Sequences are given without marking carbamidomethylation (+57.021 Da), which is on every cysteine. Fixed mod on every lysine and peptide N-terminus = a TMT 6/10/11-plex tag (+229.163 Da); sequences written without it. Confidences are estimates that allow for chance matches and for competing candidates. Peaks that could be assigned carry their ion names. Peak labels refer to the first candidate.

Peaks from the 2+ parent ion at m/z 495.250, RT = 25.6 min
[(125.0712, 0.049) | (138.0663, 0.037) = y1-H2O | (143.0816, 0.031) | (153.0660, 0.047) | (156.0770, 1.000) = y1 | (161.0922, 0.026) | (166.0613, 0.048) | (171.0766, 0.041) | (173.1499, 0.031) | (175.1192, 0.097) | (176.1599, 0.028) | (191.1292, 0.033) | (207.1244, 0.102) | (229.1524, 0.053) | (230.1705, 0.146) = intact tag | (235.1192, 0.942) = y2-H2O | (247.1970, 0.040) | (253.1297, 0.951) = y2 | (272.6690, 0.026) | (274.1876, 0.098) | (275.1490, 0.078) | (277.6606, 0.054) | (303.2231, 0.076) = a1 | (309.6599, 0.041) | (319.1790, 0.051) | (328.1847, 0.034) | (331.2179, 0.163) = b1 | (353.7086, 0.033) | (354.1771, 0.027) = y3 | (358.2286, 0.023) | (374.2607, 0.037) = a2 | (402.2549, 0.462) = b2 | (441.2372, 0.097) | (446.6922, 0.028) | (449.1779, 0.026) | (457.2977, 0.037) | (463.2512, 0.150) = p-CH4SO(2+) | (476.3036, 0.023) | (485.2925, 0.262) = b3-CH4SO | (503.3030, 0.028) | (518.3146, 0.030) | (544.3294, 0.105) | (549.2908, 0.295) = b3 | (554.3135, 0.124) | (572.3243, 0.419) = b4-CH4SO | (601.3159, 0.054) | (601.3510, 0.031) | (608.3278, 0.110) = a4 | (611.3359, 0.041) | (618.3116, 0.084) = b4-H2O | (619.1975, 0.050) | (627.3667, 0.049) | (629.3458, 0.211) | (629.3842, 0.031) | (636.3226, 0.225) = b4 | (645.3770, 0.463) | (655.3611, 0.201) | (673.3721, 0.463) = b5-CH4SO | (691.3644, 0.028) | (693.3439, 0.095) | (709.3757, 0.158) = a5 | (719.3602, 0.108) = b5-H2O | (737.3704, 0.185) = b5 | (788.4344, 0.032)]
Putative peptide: TAM(+15.99)STPH
How sure: 99%
Formula: C38[13C]4H69N10[15N]O14S; Theoretical neutral mass: 988.4851 Da; Intensity explained: 69%; Backbone bonds with an ion: 6 of 6; Protein: Moesin (MSN, P26038); Protein positions: 465-471; Protein's organism: Homo sapiens; Observed mass: 988.485 Da; Specificity: one end was not made by the enzyme

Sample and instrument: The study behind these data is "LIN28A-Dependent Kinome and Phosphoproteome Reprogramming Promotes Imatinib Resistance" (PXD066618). Source species: Homo sapiens. Conditions of this sample: material: cells; medium: IMDM with GlutaMAX and 10% fetal bovine serum; extract: pSer/pThr phosphopeptides (Ti4+-IMAC). The enzyme used for digestion was trypsin. The fragmentation method was HCD, and the measurements were made on Q Exactive Plus.